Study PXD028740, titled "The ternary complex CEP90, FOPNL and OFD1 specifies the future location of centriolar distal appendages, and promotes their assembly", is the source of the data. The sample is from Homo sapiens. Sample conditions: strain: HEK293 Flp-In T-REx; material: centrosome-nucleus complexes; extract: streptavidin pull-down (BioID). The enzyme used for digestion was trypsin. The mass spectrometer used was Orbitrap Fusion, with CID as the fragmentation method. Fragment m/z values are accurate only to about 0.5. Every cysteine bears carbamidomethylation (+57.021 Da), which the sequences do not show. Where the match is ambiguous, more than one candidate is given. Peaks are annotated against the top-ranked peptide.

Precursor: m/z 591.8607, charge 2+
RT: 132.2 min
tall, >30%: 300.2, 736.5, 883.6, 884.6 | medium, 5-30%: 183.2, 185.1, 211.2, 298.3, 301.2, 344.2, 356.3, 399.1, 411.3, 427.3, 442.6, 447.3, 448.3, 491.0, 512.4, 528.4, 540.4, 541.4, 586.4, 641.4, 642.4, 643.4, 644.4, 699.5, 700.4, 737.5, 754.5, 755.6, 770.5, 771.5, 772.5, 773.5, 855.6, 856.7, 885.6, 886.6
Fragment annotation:
883.6 → b8
300.2 → y3
736.5 → b7
643.4 → y6
447.3 → y4
540.4 → b5
298.3 → b3
448.3 → y4 isotope
528.4 → y5-H2O
185.1 → b2
855.6 → a8
512.4 → a5
411.3 → b4
Potential peptides:
1. LALLEPVFPIA: 99%
PTMs: none | Error: +0.7 ppm | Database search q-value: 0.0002 | From protein: M-phase phosphoprotein 8 (MPHOSPH8, Q99549) | Organism: Homo sapiens | Neutral mass: 1181.707 Da | Termini: one end was not made by the enzyme | Residues the ladder does not order: L1-A2, P6-V7, P9-A11